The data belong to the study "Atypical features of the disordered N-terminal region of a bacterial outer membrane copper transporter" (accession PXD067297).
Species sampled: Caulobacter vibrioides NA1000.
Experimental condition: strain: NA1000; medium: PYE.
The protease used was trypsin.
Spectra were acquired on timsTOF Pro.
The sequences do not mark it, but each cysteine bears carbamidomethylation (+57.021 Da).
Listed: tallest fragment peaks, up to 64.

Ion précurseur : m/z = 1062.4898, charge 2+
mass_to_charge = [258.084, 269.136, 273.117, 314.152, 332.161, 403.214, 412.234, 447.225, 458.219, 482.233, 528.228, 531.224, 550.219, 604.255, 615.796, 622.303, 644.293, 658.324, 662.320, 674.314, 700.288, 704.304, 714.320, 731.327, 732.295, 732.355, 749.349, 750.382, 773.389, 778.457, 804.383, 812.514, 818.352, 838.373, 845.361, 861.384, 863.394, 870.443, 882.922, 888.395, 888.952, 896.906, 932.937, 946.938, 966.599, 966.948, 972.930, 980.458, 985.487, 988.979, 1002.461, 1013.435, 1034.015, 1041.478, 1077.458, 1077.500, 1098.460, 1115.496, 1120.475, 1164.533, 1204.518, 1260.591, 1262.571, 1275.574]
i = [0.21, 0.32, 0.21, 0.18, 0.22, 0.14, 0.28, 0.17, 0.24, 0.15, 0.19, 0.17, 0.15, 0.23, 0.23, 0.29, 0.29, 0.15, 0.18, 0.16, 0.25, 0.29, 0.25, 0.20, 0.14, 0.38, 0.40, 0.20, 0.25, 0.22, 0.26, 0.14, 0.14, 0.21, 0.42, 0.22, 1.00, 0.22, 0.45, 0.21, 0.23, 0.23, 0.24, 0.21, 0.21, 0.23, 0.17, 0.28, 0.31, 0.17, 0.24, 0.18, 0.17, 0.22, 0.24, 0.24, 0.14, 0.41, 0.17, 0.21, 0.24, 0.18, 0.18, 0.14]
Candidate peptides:
  MISQTTSNPCSISQWAALE (0.80)
  something unlisted (0.20)
Measured neutral mass: 2122.965 Da
Peak identities:
ion	m/z
b3-H2O	314.152
b3	332.161
y4	403.214
b6	662.320
b7-H2O	731.327
b7	749.349
y7	804.383
b8	863.394
b10	1120.475
y10	1164.533